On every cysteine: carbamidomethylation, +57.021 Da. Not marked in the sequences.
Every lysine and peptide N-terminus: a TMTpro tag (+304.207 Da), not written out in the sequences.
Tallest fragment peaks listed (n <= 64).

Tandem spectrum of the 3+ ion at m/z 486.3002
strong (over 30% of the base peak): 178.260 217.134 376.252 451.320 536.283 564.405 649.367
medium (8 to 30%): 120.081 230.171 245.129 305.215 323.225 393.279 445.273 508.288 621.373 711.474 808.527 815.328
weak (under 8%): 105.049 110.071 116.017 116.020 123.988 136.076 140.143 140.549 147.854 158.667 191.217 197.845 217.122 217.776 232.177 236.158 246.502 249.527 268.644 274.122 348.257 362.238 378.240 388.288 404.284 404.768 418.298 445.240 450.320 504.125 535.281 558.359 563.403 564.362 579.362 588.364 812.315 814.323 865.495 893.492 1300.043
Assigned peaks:
b2: 536.283
y2: 564.405
y1: 451.320
b3: 649.367
b1: 376.252
PF-CO internal: 217.134
a3: 621.373
y3: 711.474
a2: 508.288
y4: 808.527
PF internal: 245.129
cleaved tag: 305.215
imm F: 120.081
b5: 893.492
y4(2+): 404.768
a5: 865.495
a1: 348.257
CI internal: 274.122
ID: ACIPFLK (firm, 99%)
Calculated monoisotopic mass: 1455.8769 Da
Explained intensity: 70%
Cleavages seen: 6 of 6
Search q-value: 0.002
Order not fixed by the main ion series: none

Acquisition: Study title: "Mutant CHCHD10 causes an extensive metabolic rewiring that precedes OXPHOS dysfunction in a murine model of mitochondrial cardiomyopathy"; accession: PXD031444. Material from Mus musculus was analysed. Proteolysis was carried out with trypsin. Acquisition details: instrument Orbitrap Fusion Lumos, fragmentation HCD.